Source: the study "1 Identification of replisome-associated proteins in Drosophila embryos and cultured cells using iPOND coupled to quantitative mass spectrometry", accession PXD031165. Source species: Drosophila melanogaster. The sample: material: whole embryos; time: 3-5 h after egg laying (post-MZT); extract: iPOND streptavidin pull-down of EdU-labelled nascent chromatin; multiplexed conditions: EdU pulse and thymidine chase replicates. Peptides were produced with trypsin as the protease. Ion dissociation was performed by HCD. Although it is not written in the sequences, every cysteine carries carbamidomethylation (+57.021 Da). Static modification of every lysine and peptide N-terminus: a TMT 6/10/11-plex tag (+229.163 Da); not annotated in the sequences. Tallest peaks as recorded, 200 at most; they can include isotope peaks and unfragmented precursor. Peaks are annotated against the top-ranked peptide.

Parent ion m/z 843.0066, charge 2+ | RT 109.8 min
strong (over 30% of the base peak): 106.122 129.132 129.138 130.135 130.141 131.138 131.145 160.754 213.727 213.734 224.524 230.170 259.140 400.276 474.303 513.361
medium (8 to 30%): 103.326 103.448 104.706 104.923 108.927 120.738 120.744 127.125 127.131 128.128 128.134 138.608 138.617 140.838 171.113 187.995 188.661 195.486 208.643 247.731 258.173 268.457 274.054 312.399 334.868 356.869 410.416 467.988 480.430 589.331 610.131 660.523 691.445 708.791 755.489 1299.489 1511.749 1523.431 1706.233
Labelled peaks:
474.303 → y4
589.331 → y5
400.276 → b2
513.361 → b3
755.489 → b5
259.140 → y2-NH3
230.170 → cleaved tag
127.125 → reporter
127.131 → reporter
128.128 → reporter
128.134 → reporter
129.132 → reporter
129.138 → reporter
130.135 → reporter
130.141 → reporter
131.138 → reporter
131.145 → reporter
Assignment: IGILELIDDVVTR
Est. probability: 90%
Modified residues: only the fixed ones
Elemental formula: C73[13C]4H134N17[15N]O23
Precursor error: +0.8 ppm
Matched intensity: 43%
Protein: Brickwall, isoform A (brwl, Q9VLA6)